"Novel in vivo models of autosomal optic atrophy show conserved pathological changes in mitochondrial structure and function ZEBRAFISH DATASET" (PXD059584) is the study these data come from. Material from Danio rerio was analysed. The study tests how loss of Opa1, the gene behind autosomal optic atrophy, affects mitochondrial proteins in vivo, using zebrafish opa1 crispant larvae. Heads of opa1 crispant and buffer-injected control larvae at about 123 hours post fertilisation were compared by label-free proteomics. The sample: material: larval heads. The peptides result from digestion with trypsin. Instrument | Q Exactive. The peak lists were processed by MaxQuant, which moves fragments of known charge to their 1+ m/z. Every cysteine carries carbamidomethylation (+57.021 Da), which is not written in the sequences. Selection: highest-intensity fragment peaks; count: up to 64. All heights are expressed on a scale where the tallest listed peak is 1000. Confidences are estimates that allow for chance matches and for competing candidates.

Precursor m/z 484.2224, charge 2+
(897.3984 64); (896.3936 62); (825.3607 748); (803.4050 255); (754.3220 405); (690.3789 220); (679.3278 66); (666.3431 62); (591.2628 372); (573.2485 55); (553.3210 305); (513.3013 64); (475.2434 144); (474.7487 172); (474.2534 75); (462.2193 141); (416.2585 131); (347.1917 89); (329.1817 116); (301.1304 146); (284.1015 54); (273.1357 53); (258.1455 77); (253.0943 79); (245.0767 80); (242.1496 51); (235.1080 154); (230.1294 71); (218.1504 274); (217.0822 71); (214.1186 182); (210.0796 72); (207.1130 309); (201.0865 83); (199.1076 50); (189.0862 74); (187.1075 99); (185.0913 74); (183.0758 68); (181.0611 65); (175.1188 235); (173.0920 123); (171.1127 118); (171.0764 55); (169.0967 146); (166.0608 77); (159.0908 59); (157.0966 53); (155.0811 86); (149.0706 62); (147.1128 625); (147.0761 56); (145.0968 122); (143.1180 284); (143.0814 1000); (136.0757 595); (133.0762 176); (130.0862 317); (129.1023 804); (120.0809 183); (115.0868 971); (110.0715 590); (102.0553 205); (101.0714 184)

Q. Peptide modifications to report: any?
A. None to report.

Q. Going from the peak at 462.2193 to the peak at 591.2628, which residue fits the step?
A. The gap amounts to 129.0435; the matching residue is glutamate (E) at residue mass 129.0426.

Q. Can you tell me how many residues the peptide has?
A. Length: 9 residues.

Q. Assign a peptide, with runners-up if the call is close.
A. {"AAAYEDEAK": "99%"}

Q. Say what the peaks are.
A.
b2: 143.0814
a2: 115.0868
y1-H2O: 129.1023
y7: 825.3607
y1: 147.1128
Imm-Y: 136.0757
y6: 754.3220
y5: 591.2628
y1-NH3: 130.0862
internal-AY-CO: 207.1130
y2: 218.1504
Imm-E: 102.0553
b3: 214.1186
internal-AY: 235.1080
y4: 462.2193
internal-EA-CO: 173.0920
y3-H2O: 329.1817
y3: 347.1917
internal-EA: 201.0865
internal-ED: 245.0767
internal-ED-CO: 217.0822
internal-EA-H2O: 183.0758
y8 isotope: 897.3984
y8: 896.3936
y5-H2O: 573.2485